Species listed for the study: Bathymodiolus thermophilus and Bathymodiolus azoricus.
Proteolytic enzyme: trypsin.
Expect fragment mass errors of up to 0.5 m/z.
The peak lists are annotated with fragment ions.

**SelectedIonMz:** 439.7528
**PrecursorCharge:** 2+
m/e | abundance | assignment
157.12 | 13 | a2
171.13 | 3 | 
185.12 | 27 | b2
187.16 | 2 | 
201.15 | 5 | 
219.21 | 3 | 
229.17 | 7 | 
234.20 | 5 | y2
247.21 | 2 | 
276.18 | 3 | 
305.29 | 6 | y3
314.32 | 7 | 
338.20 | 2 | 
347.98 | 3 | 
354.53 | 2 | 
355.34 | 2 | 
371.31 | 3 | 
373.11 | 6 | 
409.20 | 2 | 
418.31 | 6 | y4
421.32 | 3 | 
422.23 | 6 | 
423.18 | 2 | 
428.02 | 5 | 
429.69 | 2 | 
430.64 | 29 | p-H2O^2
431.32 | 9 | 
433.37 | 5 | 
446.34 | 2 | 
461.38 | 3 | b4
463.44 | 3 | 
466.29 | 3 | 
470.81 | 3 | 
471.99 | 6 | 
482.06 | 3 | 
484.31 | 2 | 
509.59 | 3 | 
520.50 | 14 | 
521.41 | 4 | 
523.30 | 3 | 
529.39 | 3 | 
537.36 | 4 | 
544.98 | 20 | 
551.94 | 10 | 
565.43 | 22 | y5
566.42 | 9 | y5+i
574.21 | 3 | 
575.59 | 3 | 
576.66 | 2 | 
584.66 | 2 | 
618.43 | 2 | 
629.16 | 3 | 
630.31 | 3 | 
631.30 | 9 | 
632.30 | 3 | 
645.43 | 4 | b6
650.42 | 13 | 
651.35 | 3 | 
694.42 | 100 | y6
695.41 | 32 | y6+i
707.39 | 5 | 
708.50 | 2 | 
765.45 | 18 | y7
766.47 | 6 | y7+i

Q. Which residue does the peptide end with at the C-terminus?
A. K = lysine.

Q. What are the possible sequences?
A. LAEFLASK
Assignment confidence: near certain

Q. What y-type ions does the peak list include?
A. y2, y3, y4, y5, y6 and y7.